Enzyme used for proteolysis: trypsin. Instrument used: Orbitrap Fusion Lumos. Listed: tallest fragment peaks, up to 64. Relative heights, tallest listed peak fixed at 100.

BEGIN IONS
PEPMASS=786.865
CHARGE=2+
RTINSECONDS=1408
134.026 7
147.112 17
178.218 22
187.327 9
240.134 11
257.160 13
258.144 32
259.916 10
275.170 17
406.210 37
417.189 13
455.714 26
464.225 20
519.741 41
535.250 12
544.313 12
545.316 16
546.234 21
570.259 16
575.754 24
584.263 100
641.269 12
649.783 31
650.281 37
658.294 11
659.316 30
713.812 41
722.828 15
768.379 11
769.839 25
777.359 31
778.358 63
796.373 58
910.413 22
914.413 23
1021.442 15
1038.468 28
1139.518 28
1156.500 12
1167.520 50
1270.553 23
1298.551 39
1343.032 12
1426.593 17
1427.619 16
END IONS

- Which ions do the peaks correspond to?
  y1+ +K at 147.112, y2+ +Q at 275.170, y3+ +M at 406.210, y4+ +E at 535.250, y6+ +NQ at 777.359, y7+ +H at 914.413, b3+ +RME at 417.189, b4+ +E at 546.234, b5+ +L at 659.316, b6+ +H at 796.373, b7+ +N at 910.413, b7++ at 455.714, b8+ +Q at 1038.468, b8++ at 519.741, b9+ +E at 1167.520, b9++ at 584.263, b10+ +M at 1298.551, b10++ at 649.783, b11++ +Q at 713.812, y2-H2O+ at 257.160, y2-NH3+ at 258.144, y9-NH3+ at 1139.518, y9-NH3++ at 570.259, b8-NH3+ at 1021.442, b9-NH3++ at 575.754, b10-NH3++ at 641.269, a6+ at 768.379, p-NH3++ at 778.358, b10++ isotope at 650.281

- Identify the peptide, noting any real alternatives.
  RMEELHNQEMQK (confident, 99%)